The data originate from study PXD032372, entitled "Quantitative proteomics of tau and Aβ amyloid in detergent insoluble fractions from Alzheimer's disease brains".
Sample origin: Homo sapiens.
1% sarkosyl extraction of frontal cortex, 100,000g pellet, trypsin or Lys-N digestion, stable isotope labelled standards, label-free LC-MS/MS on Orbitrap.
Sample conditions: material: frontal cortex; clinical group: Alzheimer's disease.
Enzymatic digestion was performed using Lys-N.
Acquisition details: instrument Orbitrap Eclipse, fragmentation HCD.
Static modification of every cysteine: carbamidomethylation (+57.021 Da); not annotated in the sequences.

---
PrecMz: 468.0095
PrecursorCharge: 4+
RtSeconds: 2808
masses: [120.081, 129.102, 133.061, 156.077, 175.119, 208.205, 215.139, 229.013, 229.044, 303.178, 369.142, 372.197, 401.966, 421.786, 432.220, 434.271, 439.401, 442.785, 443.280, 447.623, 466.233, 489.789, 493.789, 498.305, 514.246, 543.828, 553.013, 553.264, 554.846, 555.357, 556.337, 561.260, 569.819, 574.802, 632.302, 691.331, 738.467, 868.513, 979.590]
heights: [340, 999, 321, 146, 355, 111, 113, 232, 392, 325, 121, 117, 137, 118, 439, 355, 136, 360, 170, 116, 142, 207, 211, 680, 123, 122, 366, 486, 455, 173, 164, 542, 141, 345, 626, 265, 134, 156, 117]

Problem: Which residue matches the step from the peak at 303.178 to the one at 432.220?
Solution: The residue matching the gap of 129.042 is glutamate (E), residue mass 129.043.

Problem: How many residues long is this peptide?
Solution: Peptide length = 15 residues.

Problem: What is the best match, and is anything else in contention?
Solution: KELVRQLQLEAEEQR (0.99)

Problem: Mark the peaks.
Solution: 175.119 = y1, 303.178 = y2, 432.220 = y3, 434.271 = b7++, 489.789 = b8-NH3++, 498.305 = b8++, 554.846 = b9++, 561.260 = y4, 632.302 = y5

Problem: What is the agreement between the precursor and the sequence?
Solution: The calculated m/z equals 468.0102; accordingly, the error equals -1.4 ppm.

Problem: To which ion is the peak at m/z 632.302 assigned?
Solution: The peak at m/z 632.302 is the ion y5, which here means the last 5 residues (AEEQR), charge 1+.